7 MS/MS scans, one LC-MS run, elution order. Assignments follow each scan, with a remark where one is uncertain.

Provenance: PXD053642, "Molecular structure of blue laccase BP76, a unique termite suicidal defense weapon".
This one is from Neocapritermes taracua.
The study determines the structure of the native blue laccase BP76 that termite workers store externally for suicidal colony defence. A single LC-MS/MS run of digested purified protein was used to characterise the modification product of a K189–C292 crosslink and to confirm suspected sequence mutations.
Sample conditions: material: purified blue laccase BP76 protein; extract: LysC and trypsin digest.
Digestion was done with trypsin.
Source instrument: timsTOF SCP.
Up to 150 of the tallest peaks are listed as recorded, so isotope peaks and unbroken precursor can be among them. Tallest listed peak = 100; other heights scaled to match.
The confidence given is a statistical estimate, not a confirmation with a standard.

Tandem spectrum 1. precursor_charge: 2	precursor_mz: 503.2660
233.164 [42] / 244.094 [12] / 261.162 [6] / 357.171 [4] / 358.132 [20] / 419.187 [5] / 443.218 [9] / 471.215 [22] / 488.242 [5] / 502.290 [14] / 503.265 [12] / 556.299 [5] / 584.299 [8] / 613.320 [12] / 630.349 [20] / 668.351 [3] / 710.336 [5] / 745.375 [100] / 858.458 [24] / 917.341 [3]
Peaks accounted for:
m/z 745.375: y_6
m/z 858.458: y_7
m/z 261.162: b_2
m/z 233.164: a_2
Top hit: FLEQQNKV
Probability correct: 0.35
Alternatives: another sequence or form (confidence 0.65)

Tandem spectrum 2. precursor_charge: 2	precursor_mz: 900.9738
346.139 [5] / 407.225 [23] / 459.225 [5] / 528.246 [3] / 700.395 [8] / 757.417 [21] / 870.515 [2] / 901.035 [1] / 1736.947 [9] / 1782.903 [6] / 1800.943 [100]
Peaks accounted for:
m/z 407.225: y_3
m/z 700.395: y_6
m/z 757.417: y_7
m/z 346.139: b_3
m/z 459.225: b_4
m/z 528.246: b_5-H2O
m/z 1800.943: prec
Top hit: PTM(+15.99)LSSGQLIGPPVPYK
Probability correct: 0.90

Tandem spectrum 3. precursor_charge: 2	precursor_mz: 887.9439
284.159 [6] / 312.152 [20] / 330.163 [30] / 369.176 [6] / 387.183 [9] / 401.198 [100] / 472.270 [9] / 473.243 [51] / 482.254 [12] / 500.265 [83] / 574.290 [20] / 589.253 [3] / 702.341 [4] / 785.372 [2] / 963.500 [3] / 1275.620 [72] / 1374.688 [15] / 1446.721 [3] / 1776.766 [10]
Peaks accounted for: -
Top hit: unidentified

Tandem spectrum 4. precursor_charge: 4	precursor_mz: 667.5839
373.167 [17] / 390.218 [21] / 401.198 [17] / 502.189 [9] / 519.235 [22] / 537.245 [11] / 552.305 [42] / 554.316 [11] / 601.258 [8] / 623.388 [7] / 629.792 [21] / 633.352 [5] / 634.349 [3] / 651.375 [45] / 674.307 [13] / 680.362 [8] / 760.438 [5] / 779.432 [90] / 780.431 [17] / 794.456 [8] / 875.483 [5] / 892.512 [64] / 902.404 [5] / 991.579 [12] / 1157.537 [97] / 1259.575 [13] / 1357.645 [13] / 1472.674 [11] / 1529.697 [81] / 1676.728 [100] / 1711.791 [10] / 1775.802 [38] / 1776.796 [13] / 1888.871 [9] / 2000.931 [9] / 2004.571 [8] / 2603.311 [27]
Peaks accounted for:
m/z 537.245: y_4
m/z 674.307: y_5
m/z 902.404: y_7
m/z 1157.537: y_10
m/z 629.792: y_11 2+
m/z 1357.645: y_12
m/z 1472.674: y_13
m/z 1529.697: y_14
m/z 1676.728: y_15
m/z 1775.802: y_16
m/z 1888.871: y_17
m/z 552.305: b_6
m/z 651.375: b_7
m/z 779.432: b_8
m/z 892.512: b_9
m/z 991.579: b_10
m/z 1711.791: y_16-CH4SO
m/z 875.483: b_9-NH3
m/z 373.167: int(GDVT)
m/z 780.431: b_8 M+1
m/z 1776.796: y_16 M+1
Top hit: VPLGANVQIVM(+15.99)GDVTPASDLHHPFH
Probability correct: 0.90

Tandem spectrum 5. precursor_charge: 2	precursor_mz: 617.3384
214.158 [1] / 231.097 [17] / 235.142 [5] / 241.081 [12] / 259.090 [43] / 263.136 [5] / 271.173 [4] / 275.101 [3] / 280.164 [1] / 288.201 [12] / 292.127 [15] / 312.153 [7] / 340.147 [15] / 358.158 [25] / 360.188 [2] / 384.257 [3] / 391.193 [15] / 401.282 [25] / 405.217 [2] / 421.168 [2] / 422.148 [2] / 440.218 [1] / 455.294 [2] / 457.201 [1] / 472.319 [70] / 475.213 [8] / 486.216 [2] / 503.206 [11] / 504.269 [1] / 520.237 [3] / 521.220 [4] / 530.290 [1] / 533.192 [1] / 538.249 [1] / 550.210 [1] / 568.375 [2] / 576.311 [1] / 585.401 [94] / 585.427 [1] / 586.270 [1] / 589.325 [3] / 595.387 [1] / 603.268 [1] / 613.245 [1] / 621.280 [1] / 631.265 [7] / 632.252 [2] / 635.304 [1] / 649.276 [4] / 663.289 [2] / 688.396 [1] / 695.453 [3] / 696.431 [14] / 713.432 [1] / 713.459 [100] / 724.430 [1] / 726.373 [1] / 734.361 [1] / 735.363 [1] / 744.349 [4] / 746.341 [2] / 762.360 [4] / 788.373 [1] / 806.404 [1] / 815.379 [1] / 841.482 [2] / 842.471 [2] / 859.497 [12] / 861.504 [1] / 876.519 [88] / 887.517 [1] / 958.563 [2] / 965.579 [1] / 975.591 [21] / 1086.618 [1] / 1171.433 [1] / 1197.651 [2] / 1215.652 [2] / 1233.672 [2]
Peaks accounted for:
m/z 288.201: y_2
m/z 401.282: y_3
m/z 472.319: y_4
m/z 585.401: y_5
m/z 713.459: y_6
m/z 876.519: y_7
m/z 975.591: y_8
m/z 259.090: b_2
m/z 358.158: b_3
m/z 521.220: b_4
m/z 649.276: b_5
m/z 762.360: b_6
m/z 271.173: y_2-NH3
m/z 384.257: y_3-NH3
m/z 455.294: y_4-NH3
m/z 568.375: y_5-NH3
m/z 696.431: y_6-NH3
m/z 859.497: y_7-NH3
m/z 958.563: y_8-NH3
m/z 1086.618: y_9-H2O
m/z 241.081: b_2-H2O
m/z 340.147: b_3-H2O
m/z 503.206: b_4-H2O
m/z 631.265: b_5-H2O
m/z 632.252: b_5-NH3
m/z 744.349: b_6-H2O
m/z 815.379: b_7-H2O
m/z 231.097: a_2
m/z 621.280: a_5
m/z 734.361: a_6
m/z 1233.672: prec
m/z 235.142: int(VY-CO)
m/z 263.136: int(VY)
m/z 292.127: int(YQ)
m/z 391.193: int(VYQ)
m/z 520.237: int(EVYQ)
m/z 735.363: a_6 M+1
Top hit: EEVYQLALLR
Probability correct: 0.99

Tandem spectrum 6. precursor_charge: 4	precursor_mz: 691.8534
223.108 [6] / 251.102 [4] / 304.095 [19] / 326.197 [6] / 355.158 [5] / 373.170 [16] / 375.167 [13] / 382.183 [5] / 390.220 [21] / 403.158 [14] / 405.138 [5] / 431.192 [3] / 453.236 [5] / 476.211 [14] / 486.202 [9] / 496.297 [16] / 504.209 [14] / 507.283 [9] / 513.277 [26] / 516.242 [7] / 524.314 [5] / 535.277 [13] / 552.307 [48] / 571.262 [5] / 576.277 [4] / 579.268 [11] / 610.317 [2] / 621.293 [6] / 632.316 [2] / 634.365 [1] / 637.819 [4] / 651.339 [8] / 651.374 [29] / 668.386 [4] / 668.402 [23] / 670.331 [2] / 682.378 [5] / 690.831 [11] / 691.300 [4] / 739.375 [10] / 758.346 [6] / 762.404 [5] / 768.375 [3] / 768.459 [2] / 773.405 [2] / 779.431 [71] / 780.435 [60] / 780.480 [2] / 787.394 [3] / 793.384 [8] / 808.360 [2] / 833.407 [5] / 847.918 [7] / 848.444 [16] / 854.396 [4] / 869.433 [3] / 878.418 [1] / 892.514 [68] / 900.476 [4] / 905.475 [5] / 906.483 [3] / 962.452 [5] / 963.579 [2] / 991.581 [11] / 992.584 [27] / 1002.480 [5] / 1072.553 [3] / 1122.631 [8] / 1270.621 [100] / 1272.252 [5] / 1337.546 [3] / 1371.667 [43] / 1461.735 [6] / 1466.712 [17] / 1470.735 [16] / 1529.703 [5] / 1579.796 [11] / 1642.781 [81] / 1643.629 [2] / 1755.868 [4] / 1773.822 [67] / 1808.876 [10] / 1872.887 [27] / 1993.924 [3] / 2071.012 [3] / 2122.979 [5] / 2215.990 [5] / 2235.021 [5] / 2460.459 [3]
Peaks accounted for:
m/z 513.277: y_4
m/z 787.394: y_6
m/z 900.476: y_7
m/z 1270.621: y_11
m/z 1371.667: y_12
m/z 1470.735: y_13
m/z 793.384: y_14 2+
m/z 1642.781: y_15
m/z 1773.822: y_16
m/z 1872.887: y_17
m/z 552.307: b_6
m/z 651.374: b_7
m/z 779.431: b_8
m/z 892.514: b_9
m/z 991.581: b_10
m/z 1122.631: b_11
m/z 535.277: b_6-NH3
m/z 762.404: b_8-NH3
m/z 524.314: a_6
m/z 304.095: int(MGD)
m/z 373.170: int(GDVT)
m/z 382.183: int(HPF)
m/z 403.158: int(VMGD)
m/z 621.293: int(PASDLH)
m/z 780.435: b_8 M+1
Top hit: VPLGANVQIVMGDVTPASDLHHPFHL
Probability correct: 0.99

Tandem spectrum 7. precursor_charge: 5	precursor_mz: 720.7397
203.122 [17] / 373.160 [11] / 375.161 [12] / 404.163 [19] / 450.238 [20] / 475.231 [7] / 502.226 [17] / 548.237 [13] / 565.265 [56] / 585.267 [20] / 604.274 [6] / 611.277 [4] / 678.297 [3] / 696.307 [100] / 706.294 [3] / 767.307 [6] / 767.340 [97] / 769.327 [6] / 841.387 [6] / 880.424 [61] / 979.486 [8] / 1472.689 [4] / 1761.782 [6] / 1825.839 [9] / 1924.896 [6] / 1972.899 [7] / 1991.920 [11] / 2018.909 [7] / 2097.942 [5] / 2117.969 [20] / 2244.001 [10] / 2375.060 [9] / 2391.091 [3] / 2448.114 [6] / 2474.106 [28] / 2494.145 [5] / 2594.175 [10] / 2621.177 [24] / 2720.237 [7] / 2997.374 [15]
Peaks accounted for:
m/z 450.238: y_3
m/z 565.265: y_4
m/z 696.307: y_5
m/z 767.340: y_6
m/z 880.424: y_7
m/z 979.486: y_8
m/z 2997.374: y_25
m/z 502.226: b_5
m/z 1991.920: b_18
m/z 2474.106: b_22
m/z 2621.177: b_23
m/z 2720.237: b_24
m/z 548.237: y_4-NH3
m/z 678.297: y_5-H2O
m/z 375.161: y_6-H2O 2+
m/z 585.267: b_6-H2O
m/z 203.122: a_2
Top hit: VMGDVTPASDLHHPFHLHGYDFFVIAMDQFR
Probability correct: 0.90